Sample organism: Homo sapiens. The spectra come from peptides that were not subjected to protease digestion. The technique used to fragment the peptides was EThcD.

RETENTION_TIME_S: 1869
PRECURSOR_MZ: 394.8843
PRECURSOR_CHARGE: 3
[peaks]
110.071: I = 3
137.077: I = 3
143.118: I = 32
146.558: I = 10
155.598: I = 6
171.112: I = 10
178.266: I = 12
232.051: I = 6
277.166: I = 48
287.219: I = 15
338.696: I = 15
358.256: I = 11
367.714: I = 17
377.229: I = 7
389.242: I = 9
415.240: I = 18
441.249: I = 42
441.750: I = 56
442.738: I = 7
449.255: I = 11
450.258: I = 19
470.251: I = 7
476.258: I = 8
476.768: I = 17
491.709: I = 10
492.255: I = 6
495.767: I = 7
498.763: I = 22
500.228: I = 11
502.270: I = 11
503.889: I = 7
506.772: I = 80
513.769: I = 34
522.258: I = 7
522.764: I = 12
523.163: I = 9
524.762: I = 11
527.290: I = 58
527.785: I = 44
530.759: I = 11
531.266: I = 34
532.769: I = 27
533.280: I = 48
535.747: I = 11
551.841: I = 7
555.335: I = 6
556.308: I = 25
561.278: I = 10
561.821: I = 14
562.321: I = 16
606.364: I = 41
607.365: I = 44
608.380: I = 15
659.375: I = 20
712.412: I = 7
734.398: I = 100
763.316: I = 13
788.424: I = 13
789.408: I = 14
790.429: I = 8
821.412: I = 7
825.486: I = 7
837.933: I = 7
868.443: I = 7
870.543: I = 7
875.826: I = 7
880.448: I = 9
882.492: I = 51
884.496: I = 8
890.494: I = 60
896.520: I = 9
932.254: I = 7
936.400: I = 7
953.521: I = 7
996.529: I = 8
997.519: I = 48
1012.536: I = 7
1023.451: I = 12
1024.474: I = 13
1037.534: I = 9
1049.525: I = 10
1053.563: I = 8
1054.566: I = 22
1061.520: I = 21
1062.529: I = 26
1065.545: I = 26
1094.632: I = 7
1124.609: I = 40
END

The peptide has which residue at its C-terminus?
K, that is, lysine.

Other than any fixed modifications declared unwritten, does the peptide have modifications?
Modifications to report: none.

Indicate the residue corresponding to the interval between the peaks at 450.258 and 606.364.
For a gap of 156.106, the match is arginine (R), with residue mass 156.101.

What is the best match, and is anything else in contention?
1. AVDFQRRYK [very strong, 99%]

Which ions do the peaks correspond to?
ion	m/z
c6	734.398
y7^2	506.772
c7	890.494
c8^2	527.290
z7+H	997.519
z6^2	441.249
z4	606.364
a2	143.118
y8^2	556.308
z7^2	498.763
z3	450.258
z5^2	367.714
y6^2	449.255
b5	561.278
b2	171.112
z7	996.529
c8	1053.563
y7	1012.536

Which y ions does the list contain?
y6, y7 and y8.

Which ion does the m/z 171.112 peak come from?
m/z 171.112: b2, the first 2 residues (AV), charge 1+.

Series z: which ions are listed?
z3, z4, z5, z6 and z7.

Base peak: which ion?
The peak at m/z 734.398 is assigned to c6, which represents the first 6 residues (AVDFQR), charge 1+.